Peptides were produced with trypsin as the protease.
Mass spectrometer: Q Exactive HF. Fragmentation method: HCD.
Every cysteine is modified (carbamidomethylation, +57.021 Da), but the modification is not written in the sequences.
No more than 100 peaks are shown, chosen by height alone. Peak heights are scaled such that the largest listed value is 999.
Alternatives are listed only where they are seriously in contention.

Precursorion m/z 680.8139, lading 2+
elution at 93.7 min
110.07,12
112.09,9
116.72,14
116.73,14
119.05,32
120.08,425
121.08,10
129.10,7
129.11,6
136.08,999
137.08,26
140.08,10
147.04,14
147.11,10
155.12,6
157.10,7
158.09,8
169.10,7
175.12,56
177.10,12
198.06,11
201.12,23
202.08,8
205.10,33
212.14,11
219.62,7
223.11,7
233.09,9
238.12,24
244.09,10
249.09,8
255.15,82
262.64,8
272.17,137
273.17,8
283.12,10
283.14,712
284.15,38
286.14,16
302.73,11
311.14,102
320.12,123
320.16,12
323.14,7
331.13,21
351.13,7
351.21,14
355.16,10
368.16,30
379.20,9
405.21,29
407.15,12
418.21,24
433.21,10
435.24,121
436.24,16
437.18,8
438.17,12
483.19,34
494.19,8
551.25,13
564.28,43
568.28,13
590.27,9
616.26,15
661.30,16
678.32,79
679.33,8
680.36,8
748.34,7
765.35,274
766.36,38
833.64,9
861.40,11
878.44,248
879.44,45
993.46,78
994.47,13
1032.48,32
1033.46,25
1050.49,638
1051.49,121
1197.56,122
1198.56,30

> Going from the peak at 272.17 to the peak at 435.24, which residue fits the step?
The separation is 163.07, consistent with tyrosine (Y) at residue mass 163.06.

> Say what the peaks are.
175.12 → y1
272.17 → y2
435.24 → y3
564.28 → y4
678.32 → y5
765.35 → y6
878.44 → y7
993.46 → y8
1050.49 → y9
1197.56 → y10
311.14 → b2
368.16 → b3
483.19 → b4
158.09 → y1-NH3
255.15 → y2-NH3
418.21 → y3-NH3
661.30 → y5-NH3
1032.48 → y9-H2O
1033.46 → y9-NH3
283.14 → a2
177.10 → int(FG-CO)
201.12 → int(LS)
202.08 → int(SN)
205.10 → int(FG)
244.09 → int(NE)
286.14 → int(GDL)
320.12 → int(FGD)
331.13 → int(SNE)
407.15 → int(NEY)
433.21 → int(FGDL)
494.19 → int(SNEY)
112.09 → imm R-NH3
120.08 → imm F
129.11 → imm R
136.08 → imm Y
121.08 → imm F isotope
137.08 → imm Y isotope
273.17 → y2 isotope
284.15 → a2 isotope
436.24 → y3 isotope
679.33 → y5 isotope
766.36 → y6 isotope
879.44 → y7 isotope
994.47 → y8 isotope
1051.49 → y9 isotope
1198.56 → y10 isotope

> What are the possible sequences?
YFGDLSNEYPR
Reliability: 99%

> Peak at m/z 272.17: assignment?
The ion y2 gives the peak at m/z 272.17; it corresponds to the last 2 residues (PR), charge 1+.